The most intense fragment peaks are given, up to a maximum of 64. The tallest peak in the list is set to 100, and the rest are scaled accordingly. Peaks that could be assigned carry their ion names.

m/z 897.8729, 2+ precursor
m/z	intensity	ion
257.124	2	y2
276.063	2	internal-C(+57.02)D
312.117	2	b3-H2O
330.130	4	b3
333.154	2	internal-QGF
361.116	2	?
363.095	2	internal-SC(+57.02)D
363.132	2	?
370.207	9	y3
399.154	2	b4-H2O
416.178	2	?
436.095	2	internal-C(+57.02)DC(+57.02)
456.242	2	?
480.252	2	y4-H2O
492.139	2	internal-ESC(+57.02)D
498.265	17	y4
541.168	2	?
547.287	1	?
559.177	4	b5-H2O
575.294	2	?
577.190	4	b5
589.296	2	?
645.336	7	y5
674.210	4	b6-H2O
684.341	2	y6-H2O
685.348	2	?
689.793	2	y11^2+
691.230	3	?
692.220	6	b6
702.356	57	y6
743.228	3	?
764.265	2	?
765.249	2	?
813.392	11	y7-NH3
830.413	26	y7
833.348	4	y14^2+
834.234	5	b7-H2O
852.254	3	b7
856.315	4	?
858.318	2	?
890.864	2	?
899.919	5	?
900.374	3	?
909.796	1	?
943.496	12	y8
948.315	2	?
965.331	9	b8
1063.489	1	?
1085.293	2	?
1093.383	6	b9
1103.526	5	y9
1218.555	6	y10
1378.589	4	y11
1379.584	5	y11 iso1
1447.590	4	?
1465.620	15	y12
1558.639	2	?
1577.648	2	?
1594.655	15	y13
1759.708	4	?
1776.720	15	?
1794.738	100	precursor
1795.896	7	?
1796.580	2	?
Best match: EAESC(+57.02)DC(+57.02)LQGFQLTH 99%
PTMs: carbamidomethylation on C5 and carbamidomethylation on C7 | Calculated mass: 1793.7349 Da | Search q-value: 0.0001 | Observed mass: 1793.731 Da | Peptide ends: one end was not made by the enzyme

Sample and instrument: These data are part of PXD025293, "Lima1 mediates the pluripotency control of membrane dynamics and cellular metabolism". Sample species: Mus musculus. Conditions of this sample: treatment: proximity-dependent biotinylation of Lima1 interactors; extract: anti-biotin antibody enrichment of biotinylated peptides. Enzyme used for proteolysis: trypsin. Measured on timsTOF Pro. Fragment peaks have been charge-reduced to 1+ wherever their charge could be determined.